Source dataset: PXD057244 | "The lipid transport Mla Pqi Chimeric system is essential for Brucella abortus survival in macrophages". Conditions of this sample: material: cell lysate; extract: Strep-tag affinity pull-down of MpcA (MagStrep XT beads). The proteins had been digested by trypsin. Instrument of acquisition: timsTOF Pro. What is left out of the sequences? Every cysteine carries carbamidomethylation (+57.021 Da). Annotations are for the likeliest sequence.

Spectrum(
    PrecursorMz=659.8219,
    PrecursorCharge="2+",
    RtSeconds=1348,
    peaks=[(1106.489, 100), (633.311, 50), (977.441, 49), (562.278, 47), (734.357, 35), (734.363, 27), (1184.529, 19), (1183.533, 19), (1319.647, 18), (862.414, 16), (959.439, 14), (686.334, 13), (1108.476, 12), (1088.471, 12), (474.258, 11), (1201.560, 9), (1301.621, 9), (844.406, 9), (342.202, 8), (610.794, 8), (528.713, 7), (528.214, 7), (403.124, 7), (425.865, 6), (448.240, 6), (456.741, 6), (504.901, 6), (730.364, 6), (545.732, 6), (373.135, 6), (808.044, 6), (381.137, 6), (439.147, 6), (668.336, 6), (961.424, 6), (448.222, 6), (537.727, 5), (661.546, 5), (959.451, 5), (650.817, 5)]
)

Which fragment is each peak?
562.278 y4 | 633.311 y5 | 734.357 y6 | 862.414 y7 | 977.441 y8 | 1106.489 y9 | 342.202 b3 | 686.334 b6 | 844.406 y7-H2O | 959.439 y8-H2O | 1088.471 y9-H2O | 1201.560 y10-H2O | 650.817 prec-H2O^2 | 373.135 int EDQ

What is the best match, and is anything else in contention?
1. VLEDQTANWSR, 99%

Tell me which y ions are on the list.
y4, y5, y6, y7, y8 and y9.

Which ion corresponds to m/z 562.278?
m/z 562.278 is y4: the last 4 residues (NWSR), charge 1+.

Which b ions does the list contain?
b3 and b6.